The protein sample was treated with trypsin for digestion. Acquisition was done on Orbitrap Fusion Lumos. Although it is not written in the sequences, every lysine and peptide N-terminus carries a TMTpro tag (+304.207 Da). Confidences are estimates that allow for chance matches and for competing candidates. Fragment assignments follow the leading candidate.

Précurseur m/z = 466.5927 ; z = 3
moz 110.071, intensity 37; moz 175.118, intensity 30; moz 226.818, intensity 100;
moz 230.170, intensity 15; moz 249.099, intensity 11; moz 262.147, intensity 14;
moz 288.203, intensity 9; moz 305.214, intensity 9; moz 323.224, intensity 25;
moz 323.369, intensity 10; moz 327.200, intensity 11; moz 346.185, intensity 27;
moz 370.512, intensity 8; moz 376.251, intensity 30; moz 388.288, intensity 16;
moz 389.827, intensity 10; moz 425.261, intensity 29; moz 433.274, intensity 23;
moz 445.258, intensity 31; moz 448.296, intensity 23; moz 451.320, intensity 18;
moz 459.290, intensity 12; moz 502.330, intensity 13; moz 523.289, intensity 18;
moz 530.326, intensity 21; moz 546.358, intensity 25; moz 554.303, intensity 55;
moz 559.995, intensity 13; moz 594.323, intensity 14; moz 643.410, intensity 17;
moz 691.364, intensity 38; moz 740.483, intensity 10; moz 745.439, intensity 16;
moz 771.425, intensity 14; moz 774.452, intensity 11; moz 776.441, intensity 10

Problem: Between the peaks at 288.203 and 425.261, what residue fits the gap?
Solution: The observed gap, 137.058, agrees with the residue mass of histidine (H), 137.059.

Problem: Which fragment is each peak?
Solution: 175.12 = y1, 288.20 = y2, 425.26 = y3, 554.30 = y4, 691.36 = y5, 346.19 = y5++, 376.25 = b1, 523.29 = b2, 594.32 = b3, 459.29 = b2-CH4SO, 530.33 = b3-CH4SO, 643.41 = b4-CH4SO, 445.26 = parent-CH4SO+++, 110.07 = immonium H, 305.21 = intact tag

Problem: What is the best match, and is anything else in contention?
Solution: {"AM(+15.99)AIHEHIR": "very strong, 99%"}

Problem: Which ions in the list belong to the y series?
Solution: y1, y2, y3, y4 and y5.

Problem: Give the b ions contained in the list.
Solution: b1, b2 and b3.

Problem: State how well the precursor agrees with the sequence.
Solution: Computed m/z 466.5929, giving -0.5 ppm error.

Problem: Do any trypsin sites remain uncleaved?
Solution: No site was missed.